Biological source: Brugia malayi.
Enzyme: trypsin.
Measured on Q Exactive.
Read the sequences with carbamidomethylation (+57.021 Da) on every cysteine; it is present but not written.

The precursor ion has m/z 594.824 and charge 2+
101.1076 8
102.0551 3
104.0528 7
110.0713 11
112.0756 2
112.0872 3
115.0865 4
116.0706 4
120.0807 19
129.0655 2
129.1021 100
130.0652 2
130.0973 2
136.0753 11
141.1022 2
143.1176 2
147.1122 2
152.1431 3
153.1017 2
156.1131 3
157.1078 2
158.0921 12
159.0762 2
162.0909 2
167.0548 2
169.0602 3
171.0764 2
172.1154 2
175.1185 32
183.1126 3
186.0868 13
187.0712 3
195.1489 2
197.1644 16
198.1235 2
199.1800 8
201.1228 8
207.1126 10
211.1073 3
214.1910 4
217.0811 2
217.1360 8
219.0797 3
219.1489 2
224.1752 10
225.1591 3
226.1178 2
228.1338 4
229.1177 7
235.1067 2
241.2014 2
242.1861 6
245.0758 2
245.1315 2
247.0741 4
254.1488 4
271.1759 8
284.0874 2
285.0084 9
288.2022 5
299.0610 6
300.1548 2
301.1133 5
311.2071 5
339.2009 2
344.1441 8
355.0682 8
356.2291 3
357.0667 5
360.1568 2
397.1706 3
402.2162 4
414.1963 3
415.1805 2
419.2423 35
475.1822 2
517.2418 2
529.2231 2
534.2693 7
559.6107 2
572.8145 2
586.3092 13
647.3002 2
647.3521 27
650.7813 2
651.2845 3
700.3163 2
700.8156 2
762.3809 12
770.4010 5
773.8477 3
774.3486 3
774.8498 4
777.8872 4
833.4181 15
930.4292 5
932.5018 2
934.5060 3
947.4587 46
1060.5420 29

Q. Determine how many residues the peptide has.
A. Residue count: 10.

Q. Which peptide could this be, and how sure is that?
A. KLNADLDMLR - 99%

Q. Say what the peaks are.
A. 101.1076 is a1, 104.0528 is M immonium, 112.0872 is R-17 immonium, 157.1078 is y1-18, 158.0921 is y1-17, 159.0762 is internal-AD-28, 175.1185 is y1, 186.0868 is internal-NA, 187.0712 is internal-AD, 201.1228 is internal-DL-28, 214.1910 is a2, 217.1360 is internal-ML-28, 219.0797 is internal-DM-28, 224.1752 is b2-18, 225.1591 is b2-17, 228.1338 is internal-LN, 229.1177 is internal-DL, 242.1861 is b2, 245.1315 is internal-ML, 247.0741 is internal-DM, 271.1759 is y2-17, 288.2022 is y2, 300.1548 is internal-ADL, 301.1133 is internal-NAD, 339.2009 is b3-17, 344.1441 is internal-DLD, 356.2291 is b3, 360.1568 is internal-LDM, 402.2162 is y3-17, 414.1963 is internal-LNAD, 415.1805 is internal-ADLD, 419.2423 is y3, 475.1822 is internal-DLDM, 517.2418 is y4-17, 534.2693 is y4, 586.3092 is p-17^2+, 647.3521 is y5, 762.3809 is y6, 770.4010 is b7, 833.4181 is y7, 930.4292 is y8-17, 947.4587 is y8, 1060.5420 is y9

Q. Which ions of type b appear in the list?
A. b2, b3 and b7.

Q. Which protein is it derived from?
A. Bm3908 (Bm3908, A0A0H5SA23), residues 96 to 105 (shared; other genes: 1).

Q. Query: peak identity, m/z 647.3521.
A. The signal at m/z 647.3521 corresponds to y5, namely the last 5 residues (LDMLR), charge 1+.